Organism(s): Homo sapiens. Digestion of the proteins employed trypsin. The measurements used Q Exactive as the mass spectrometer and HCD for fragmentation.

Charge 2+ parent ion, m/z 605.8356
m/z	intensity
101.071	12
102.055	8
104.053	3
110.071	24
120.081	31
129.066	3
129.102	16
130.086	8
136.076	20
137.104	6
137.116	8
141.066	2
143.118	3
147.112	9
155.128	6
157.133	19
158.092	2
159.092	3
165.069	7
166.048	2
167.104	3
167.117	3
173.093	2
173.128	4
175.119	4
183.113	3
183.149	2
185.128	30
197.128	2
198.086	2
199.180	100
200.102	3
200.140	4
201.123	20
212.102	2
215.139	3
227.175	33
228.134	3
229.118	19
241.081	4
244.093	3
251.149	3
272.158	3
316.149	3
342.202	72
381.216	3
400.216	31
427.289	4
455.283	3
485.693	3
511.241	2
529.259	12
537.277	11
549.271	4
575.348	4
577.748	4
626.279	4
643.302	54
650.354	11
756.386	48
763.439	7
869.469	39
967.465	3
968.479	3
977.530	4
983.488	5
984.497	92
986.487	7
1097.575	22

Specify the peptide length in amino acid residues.
The peptide has 11 residues.

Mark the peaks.
102.055 = imm(E); 167.117 = y1-H2O; 185.128 = y1; 199.180 = a2; 200.140 = internal-LN-CO; 201.123 = internal-LD-CO; 227.175 = b2; 228.134 = internal-LN; 229.118 = internal-LD; 244.093 = internal-NE; 342.202 = b3; 400.216 = y4; 427.289 = a4; 455.283 = b4; 529.259 = y5; 626.279 = y6-NH3; 643.302 = y6; 756.386 = y7; 869.469 = y8; 967.465 = y9-NH3; 984.497 = y9; 1097.575 = y10

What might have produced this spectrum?
1. ILDLLNEGSAR[Label:13C(6)15N(4)] [99%]